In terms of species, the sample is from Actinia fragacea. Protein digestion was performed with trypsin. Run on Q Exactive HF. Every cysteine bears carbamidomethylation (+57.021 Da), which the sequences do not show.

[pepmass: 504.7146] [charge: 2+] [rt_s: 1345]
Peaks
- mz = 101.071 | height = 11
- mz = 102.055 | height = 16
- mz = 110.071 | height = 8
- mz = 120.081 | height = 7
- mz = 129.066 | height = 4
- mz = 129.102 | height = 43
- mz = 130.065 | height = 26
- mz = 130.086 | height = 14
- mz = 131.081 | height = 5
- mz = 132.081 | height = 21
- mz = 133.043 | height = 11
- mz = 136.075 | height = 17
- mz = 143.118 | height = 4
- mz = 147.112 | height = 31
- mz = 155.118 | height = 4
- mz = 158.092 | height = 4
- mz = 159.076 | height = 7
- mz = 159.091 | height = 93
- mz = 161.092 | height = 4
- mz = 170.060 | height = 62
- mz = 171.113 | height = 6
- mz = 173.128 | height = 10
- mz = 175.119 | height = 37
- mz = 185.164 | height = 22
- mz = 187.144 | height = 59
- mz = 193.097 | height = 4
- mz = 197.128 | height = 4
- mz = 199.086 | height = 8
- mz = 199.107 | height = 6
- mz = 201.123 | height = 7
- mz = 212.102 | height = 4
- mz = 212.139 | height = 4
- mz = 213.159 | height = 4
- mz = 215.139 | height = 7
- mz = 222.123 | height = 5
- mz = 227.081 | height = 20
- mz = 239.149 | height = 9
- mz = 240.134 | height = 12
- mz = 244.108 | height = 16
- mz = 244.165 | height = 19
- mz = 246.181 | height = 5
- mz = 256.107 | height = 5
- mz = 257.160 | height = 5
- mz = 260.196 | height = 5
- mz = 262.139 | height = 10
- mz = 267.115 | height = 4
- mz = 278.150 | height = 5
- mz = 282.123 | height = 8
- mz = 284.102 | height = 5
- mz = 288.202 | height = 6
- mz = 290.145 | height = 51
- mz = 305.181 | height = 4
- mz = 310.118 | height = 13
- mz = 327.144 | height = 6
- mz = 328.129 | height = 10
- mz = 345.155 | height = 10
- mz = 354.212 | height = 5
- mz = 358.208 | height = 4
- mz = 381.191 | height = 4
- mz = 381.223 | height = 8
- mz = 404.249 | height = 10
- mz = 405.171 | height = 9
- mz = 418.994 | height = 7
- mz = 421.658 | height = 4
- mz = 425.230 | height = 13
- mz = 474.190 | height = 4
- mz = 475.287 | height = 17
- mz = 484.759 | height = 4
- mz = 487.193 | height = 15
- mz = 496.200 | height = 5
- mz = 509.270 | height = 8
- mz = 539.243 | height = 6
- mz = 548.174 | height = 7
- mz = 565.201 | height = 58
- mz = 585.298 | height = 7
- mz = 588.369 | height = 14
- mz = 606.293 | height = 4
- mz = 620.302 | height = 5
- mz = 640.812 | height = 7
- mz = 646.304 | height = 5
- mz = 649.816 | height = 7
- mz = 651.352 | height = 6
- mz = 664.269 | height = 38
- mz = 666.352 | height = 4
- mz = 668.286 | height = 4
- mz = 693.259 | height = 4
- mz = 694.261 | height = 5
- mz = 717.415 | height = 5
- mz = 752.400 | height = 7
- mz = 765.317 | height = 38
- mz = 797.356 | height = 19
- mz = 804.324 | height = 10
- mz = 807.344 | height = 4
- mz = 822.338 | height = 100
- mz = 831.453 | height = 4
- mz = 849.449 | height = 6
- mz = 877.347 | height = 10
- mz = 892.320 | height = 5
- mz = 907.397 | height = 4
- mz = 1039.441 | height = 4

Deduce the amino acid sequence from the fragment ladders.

At charge 2+, a precursor m/z of 504.7146 gives a neutral mass of 1007.415 Da.

Reading the y ions from the C-terminus, with water plus a proton (19.018) as the start:
y1 175.119: +156.101 = R
y2 290.145: +115.026 = D
y3 405.171: +115.026 = D
y4 565.201: +160.030 = C(+57.02)
y5 664.269: +99.068 = V
y6 765.317: +101.048 = T
y7 822.338: +57.021 = G
Interval from the last y ion to the full peptide (MH+): 186.08 = W

b series from the N-terminal end, starting value H+ (1.007):
b2 244.108: +243.101 = possibly D + Q, or E + N, or G + W (order not shown)
b3 345.155: +101.047 = T

The peptide in the match is WGTVCDDR, at 1007.413 Da by calculation.

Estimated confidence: confident
What each peak is:
| m/z | ion |
|---|---|
| 822.338 | y7 |
| 159.091 | imm. W |
| 565.201 | y4 |
| 290.145 | y2 |
| 664.269 | y5 |
| 765.317 | y6 |
| 175.119 | y1 |
| 244.108 | b2 |
| 133.043 | imm. C(cam) |
| 804.324 | y7-18 |
| 345.155 | b3 |
| 405.171 | y3 |
| 548.174 | y4-17 |
| 327.144 | b3-18 |
| 496.200 | precursor-17^2 |
| 158.092 | y1-17 |